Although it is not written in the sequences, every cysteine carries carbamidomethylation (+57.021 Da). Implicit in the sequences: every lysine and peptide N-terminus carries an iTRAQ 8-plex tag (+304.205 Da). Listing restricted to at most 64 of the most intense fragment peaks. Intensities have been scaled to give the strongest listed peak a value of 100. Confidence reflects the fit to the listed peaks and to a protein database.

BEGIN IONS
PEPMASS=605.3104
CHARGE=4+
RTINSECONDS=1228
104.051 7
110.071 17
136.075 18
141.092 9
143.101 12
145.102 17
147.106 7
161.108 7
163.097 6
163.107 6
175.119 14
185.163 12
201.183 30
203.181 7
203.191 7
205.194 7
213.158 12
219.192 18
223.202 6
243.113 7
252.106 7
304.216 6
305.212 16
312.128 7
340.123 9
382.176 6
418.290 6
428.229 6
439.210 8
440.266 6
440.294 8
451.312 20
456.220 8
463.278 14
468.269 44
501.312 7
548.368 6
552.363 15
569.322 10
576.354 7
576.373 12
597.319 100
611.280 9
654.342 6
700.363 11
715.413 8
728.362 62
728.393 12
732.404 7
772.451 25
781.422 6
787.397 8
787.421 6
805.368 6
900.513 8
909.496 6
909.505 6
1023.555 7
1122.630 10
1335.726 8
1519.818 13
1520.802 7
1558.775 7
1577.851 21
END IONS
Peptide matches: {"YEMLGGGANVVNHGYTK": "confident"}
Elemental formula: C93[13C]14H168N28[15N]2O31S
Matched intensity: 50%
Bonds covered: 13 of 16
Taxon: Arachis hypogaea
Fragment assignments:
immonium M	104.05
immonium H	110.07
immonium Y	136.08
cleaved tag	305.21
y1	451.31
b1	468.27
y2	552.36
a2	569.32
b2	597.32
a3	700.36
b3	728.36
y11(2+)	732.40
y4	772.45
y5	909.51
y6	1023.56
y7	1122.63
y9	1335.73
y12	1520.80
y13	1577.85

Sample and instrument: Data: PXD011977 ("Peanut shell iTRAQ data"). Biological source: Arachis hypogaea. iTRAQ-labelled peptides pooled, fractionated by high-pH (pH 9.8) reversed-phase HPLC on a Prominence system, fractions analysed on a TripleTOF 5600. Recorded for this sample: run type: fraction series; material: shell; extract: high-pH reversed-phase peptide fraction; itraq channels: mixed treatment conditions. Digestion protease: trypsin. The instrument was TripleTOF 5600.